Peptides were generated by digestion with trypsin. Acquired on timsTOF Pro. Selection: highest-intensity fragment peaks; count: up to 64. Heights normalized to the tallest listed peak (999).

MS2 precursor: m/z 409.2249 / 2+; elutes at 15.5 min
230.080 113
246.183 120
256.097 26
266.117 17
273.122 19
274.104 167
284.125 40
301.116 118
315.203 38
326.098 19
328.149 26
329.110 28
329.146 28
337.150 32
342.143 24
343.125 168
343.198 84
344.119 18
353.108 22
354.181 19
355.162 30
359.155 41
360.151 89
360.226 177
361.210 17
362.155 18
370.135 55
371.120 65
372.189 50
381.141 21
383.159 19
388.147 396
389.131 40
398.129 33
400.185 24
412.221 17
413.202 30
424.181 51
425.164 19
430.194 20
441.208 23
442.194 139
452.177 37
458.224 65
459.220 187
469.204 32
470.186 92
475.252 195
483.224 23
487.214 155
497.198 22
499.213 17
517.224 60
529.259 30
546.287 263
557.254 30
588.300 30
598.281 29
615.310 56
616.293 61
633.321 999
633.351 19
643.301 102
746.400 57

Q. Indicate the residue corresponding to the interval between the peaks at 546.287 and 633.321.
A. The difference is 87.034, which corresponds to serine (S), residue mass 87.032.

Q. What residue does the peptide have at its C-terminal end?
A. The residue is lysine (K).

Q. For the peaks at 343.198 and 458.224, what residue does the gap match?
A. Peak-to-peak difference 115.026; matches aspartate (D), residue mass 115.027.

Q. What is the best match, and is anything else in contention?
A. ALSADNVK
Conf.: confident

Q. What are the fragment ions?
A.
230.080 int. DN
246.183 y2
274.104 int. SAD
301.116 int. ADN
315.203 a4
329.146 int. DNV
343.198 b4
360.226 y3
388.147 int. SADN
400.185 int. ADNV
458.224 b5
475.252 y4
529.259 y5-NH3
546.287 y5
615.310 y6-H2O
616.293 y6-NH3
633.321 y6
746.400 y7

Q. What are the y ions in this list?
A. y2, y3, y4, y5, y6 and y7.

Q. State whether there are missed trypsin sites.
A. None.

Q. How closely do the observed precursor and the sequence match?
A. Against the calculated m/z of 409.2243, the error is +1.4 ppm.

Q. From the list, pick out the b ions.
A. b4 and b5.